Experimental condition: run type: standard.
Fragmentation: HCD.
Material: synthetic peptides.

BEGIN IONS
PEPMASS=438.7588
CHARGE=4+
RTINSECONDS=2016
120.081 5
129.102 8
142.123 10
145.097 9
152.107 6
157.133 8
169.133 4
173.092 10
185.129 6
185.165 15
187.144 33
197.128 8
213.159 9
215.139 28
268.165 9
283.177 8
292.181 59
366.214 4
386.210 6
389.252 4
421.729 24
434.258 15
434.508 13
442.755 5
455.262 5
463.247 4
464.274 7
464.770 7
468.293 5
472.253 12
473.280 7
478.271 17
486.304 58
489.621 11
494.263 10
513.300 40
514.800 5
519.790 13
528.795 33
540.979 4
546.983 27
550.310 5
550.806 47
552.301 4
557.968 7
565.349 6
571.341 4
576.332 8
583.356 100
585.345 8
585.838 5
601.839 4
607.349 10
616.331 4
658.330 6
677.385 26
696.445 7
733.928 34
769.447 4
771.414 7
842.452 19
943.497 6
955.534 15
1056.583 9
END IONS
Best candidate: LTALERPFQLPPGKGK
Est. probability: 99%
Next best: none found
Modified residues: none; Elemental formula: C81H134N22O21; Calculated monoisotopic mass: 1751.0094 Da; Share of listed intensity explained: 66%; Observed mass: 1751.006 Da
Matched peaks: y4 at 389.252 | y5 at 486.304 | y6 at 583.356 | y6(2+) at 292.181 | y7 at 696.445 | y12(2+) at 677.385 | y13(2+) at 733.928 | y13(3+) at 489.621 | y14(2+) at 769.447 | y14(3+) at 513.300 | y15(3+) at 546.983 | b2 at 215.139 | b8(2+) at 464.770 | b9 at 1056.583 | b9(2+) at 528.795 | y1-H2O at 129.102 | b2-H2O at 197.128 | b3-H2O at 268.165 | b9-H2O(2+) at 519.790 | b10-H2O(2+) at 576.332 | a2 at 187.144 | p-H2O(4+) at 434.258 | p-NH3(4+) at 434.508 | internal TA-CO at 145.097 | internal AL-CO at 157.133 | internal TA at 173.092 | internal AL at 185.129 | internal PGK at 283.177 | Imm-F at 120.081